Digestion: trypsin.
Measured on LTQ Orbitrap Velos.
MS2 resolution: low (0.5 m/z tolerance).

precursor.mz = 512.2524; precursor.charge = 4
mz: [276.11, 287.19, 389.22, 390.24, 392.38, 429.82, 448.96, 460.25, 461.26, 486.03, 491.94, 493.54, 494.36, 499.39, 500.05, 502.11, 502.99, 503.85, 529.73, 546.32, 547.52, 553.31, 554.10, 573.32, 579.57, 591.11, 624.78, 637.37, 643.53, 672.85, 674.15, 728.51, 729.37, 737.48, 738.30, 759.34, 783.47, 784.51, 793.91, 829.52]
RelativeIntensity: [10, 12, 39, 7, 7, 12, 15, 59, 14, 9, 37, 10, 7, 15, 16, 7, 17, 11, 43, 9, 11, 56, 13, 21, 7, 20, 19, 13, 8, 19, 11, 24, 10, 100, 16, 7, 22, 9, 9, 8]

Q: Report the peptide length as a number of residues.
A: Residue count: 20.

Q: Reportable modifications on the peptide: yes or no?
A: The answer is no.

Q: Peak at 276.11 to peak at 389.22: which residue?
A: The peaks are 113.11 apart, matching leucine or isoleucine (L/I) with residue mass 113.08.

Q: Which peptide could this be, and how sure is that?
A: {"QGTHDSHGAPLGDAEIALTR": "near certain"}

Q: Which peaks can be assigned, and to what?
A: 276.11 -> y2+ +TR, 389.22 -> y3+ +L, 460.25 -> y4+ +A, 573.32 -> y5+ +I, 287.19 -> b3+ +QGT, 579.57 -> b12++, 637.37 -> b13++ +D, 672.85 -> b14++ +A, 737.48 -> b15++ +E, 491.94 -> b15+++, 793.91 -> b16++ +I, 829.52 -> b17++ +A, 553.31 -> b17+++, 591.11 -> b18+++ +L, 624.78 -> b19+++ +T, 728.51 -> b15-H2O++, 529.73 -> y10++ or b16+++, 390.24 -> y3+ M+1, 461.26 -> y4+ M+1

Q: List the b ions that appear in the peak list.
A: b3, b12, b13, b14, b15, b16, b17, b18 and b19.

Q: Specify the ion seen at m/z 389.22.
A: Peak at m/z 389.22, assigned y3+: the last 3 residues (LTR), charge 1+.

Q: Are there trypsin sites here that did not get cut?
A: No missed sites.

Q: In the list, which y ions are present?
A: y2, y3, y4 and y5.